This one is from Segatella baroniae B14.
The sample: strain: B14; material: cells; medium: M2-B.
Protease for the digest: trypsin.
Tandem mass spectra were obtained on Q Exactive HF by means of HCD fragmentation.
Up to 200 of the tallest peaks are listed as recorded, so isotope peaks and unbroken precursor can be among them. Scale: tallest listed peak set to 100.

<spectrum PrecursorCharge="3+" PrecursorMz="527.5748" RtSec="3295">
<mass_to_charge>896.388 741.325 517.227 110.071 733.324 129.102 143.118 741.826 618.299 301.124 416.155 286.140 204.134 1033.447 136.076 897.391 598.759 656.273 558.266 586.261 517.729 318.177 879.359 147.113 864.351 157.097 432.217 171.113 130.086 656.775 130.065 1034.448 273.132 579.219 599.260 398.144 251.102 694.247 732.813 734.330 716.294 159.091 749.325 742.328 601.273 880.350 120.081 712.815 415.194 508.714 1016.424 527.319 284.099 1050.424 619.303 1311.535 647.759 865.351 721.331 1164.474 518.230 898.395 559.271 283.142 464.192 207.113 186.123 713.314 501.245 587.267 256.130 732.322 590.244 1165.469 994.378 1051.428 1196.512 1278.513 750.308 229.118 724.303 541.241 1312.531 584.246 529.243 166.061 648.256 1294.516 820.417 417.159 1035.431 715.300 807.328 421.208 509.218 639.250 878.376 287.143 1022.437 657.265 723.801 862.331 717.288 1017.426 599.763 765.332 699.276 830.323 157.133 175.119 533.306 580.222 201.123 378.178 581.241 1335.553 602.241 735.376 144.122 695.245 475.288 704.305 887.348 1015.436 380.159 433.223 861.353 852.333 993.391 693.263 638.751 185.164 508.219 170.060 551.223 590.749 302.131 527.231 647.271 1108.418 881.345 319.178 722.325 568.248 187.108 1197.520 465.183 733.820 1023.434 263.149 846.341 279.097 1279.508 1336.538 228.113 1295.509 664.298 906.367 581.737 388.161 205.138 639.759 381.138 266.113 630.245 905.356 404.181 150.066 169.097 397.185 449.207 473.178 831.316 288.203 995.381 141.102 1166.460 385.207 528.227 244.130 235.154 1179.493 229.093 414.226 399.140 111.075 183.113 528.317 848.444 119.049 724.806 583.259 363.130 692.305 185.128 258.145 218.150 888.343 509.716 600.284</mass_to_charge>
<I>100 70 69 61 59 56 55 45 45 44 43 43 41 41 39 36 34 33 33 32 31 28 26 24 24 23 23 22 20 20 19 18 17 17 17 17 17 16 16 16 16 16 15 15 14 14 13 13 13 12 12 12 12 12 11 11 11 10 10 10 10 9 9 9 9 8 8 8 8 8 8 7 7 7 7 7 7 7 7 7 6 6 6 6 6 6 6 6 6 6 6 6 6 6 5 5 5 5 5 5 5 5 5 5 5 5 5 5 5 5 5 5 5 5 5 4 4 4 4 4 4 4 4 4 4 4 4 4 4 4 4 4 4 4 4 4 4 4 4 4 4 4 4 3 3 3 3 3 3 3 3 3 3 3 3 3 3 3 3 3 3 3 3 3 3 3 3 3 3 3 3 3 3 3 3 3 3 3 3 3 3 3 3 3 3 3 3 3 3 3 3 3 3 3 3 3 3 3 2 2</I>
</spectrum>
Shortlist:
#1 VGIDYHYDWNNGK 99%
Mods: none; Theoretical neutral mass: 1579.7056 Da; Bonds covered: 12 of 12; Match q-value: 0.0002; Species: Segatella baroniae
Assigned peaks:
| m/z | ion |
|---|---|
| 110.071 | imm. H |
| 111.075 | imm. H isotope |
| 129.102 | a2 |
| 130.086 | y1-NH3 |
| 136.076 | imm. Y |
| 143.118 | GI-CO internal |
| 144.122 | GI-CO internal isotope |
| 147.113 | y1 |
| 157.097 | b2 |
| 159.091 | imm. W |
| 171.113 | GI internal |
| 186.123 | y2-H2O |
| 187.108 | y2-NH3 |
| 201.123 | ID-CO internal |
| 204.134 | y2 |
| 205.138 | y2 isotope |
| 229.093 | NN internal |
| 229.118 | ID internal |
| 251.102 | DY-CO internal |
| 279.097 | DY internal |
| 286.140 | GID internal |
| 287.143 | GID internal isotope |
| 318.177 | y3 |
| 319.178 | y3 isotope |
| 385.207 | b4 |
| 415.194 | y4-NH3 |
| 416.155 | DYH internal |
| 417.159 | DYH internal isotope |
| 432.217 | y4 |
| 433.223 | y4 isotope |
| 464.192 | YHY internal |
| 508.219 | y8-H2O 2+ |
| 508.714 | y8-NH3 2+ |
| 509.218 | y8-NH3 2+ isotope |
| 509.716 | y8-NH3 2+ 2nd isotope |
| 517.227 | y8 2+ |
| 517.729 | y8 2+ isotope |
| 518.230 | y8 2+ 2nd isotope |
| 529.243 | IDYH internal |
| 579.219 | DYHY internal |
| 580.222 | DYHY internal isotope |
| 590.244 | y9-NH3 2+ |
| 590.749 | y9-NH3 2+ isotope |
| 598.759 | y9 2+ |
| 599.260 | y9 2+ isotope |
| 599.763 | y9 2+ 2nd isotope |
| 601.273 | y5-NH3 |
| 618.299 | y5 |
| 619.303 | y5 isotope |
| 647.271 | y10-H2O 2+ |
| 647.759 | y10-NH3 2+ |
| 648.256 | y10-NH3 2+ isotope |
| 656.273 | y10 2+ |
| 656.775 | y10 2+ isotope |
| 704.305 | y11-NH3 2+ |
| 712.815 | y11 2+ |
| 713.314 | y11 2+ isotope |
| 716.294 | y6-NH3 |
| 732.322 | y12-H2O 2+ |
| 732.813 | y12-NH3 2+ |
| 733.324 | y6 |
| 734.330 | y6 isotope |
| 741.325 | y12 2+ |
| 741.826 | y12 2+ isotope |
| 742.328 | y12 2+ 2nd isotope |
| 878.376 | y7-H2O |
| 879.359 | y7-NH3 |
| 896.388 | y7 |
| 897.391 | y7 isotope |
| 898.395 | y7 2nd isotope |
| 1015.436 | y8-H2O |
| 1016.424 | y8-NH3 |
| 1017.426 | y8-NH3 isotope |
| 1033.447 | y8 |
| 1034.448 | y8 isotope |
| 1179.493 | y9-NH3 |
| 1196.512 | y9 |
| 1197.520 | y9 isotope |
| 1294.516 | y10-NH3 |
| 1295.509 | y10-NH3 isotope |
| 1311.535 | y10 |
| 1312.531 | y10 isotope |